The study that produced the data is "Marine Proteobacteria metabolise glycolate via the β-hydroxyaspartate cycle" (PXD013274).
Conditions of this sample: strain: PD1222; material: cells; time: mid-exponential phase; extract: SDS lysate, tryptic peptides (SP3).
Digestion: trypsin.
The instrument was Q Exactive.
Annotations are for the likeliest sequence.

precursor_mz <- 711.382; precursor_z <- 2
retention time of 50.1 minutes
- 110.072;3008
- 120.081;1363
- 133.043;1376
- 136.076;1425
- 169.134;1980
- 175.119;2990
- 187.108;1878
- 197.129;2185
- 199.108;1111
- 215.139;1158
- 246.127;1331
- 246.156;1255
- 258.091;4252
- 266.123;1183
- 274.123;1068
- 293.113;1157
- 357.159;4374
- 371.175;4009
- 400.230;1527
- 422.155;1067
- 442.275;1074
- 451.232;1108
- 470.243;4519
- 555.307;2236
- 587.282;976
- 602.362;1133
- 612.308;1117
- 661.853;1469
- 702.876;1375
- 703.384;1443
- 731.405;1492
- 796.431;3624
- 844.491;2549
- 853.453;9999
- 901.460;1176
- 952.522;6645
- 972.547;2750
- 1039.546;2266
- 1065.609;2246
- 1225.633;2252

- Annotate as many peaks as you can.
  175.12 [y1 +R], 246.16 [y2 +A], 442.28 [y4 +PV], 796.43 [y7 +PQE], 853.45 [y8 +G], 952.52 [y9 +V], 1065.61 [y10 +I], 1225.63 [y11 +C[+57.0215]], 661.85 [y12++ +P], 197.13 [b2 +VP], 357.16 [b3 +C[+57.0215]], 470.24 [b4 +I], 169.13 [a2], 702.88 [parent-NH3++], 246.13 [int(C[+57.0215]I-CO)], 258.09 [int(PC[+57.0215])], 274.12 [int(C[+57.0215]I)], 371.18 [int(PC[+57.0215]I)], 133.04 [imm C(cam)]

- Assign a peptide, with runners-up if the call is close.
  {"VPC[+57.0215]IVGPQEPVAR": "secure"}

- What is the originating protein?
  Dihydrofolate synthase/folylpolyglutamate synthase (Pden_1988, A1B3I6), residues 189 to 201.

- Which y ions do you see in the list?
  y1, y2, y4, y7, y8, y9, y10, y11 and y12.